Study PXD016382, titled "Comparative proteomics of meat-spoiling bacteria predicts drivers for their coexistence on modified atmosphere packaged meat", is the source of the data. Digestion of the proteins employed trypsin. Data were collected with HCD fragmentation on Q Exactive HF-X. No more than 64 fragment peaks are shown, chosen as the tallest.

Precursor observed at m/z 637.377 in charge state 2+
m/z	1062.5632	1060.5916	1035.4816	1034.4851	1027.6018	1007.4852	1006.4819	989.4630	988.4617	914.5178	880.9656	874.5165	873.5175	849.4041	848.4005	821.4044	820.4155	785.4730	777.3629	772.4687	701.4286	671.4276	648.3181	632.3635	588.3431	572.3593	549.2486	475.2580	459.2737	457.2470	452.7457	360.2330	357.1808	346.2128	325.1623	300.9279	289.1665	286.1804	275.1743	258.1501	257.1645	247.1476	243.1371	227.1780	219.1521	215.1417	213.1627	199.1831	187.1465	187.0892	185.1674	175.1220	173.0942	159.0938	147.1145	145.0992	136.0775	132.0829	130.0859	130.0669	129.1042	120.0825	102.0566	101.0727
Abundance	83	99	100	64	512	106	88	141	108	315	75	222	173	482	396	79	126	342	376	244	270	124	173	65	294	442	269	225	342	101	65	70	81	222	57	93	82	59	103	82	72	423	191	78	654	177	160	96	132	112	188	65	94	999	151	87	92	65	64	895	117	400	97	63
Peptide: FVLENVLGINR (very strong, 99%)
Share of listed intensity explained: 31%
Precursor neutral mass: 1272.739 Da
Residues whose order the peaks leave open: F1-V2, G8-I9
Fragment annotation: Imm-E (102.0566) | Imm-F (120.0825) | y(1) (175.1220) | a(2) (219.1521) | b(2) (247.1476) | y(2) (289.1665) | int. LEN (357.1808) | b(3) (360.2330) | y(4) (459.2737) | y(5) (572.3593) | y(6) (671.4276) | y(7) (785.4730) | y(8) (914.5178) | y(9) (1027.6018)
Probable co-eluting peptide: RDNYVEAWTALIEAQK [z=3] - y(1) (147.1145) | y(2) (275.1743) | y(3) (346.2128) | y(4) (475.2580) | b(4) (549.2486) | y(5) (588.3431) | b(5) (648.3181) | y(6) (701.4286) | y(7) (772.4687) | b(6) (777.3629) | b(7) (848.4005) | y(8) (873.5175) | b(8) (1034.4851)